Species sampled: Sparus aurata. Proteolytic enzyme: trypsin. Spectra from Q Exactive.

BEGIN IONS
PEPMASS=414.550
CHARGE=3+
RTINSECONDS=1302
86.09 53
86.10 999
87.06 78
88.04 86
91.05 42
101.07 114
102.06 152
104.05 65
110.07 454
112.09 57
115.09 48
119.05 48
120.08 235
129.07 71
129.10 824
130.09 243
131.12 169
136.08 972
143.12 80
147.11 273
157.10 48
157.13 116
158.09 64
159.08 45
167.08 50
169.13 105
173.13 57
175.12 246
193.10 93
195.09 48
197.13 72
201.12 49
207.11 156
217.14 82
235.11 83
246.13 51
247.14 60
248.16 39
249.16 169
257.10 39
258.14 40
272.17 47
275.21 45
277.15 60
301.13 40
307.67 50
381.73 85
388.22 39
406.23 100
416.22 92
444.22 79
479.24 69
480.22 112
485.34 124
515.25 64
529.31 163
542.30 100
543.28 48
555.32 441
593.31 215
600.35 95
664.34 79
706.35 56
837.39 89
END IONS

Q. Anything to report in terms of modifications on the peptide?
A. No reportable modification.

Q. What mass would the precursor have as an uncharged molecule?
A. 1240.628 Da. Working: subtract the proton mass 1.00728 from the m/z, then multiply by 3.

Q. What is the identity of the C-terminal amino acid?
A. It is lysine (K).

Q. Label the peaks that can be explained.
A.
- 86.10: imm(L/I)
- 104.05: imm(M)
- 110.07: imm(H)
- 129.10: y1-18
- 130.09: y1-17
- 136.08: imm(Y)
- 147.11: y1
- 248.16: y2
- 388.22: b3-17
- 406.23: y4
- 543.28: y5
- 706.35: y6
- 837.39: y7

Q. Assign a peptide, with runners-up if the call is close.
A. KYIMYHGTTK
Probability correct: 99%

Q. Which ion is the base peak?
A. The peak at m/z 86.10 is imm(L/I): the immonium ion of leucine or isoleucine.

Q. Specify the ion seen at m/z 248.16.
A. Ion y2 is the peak at m/z 248.16: the last 2 residues (TK), charge 1+.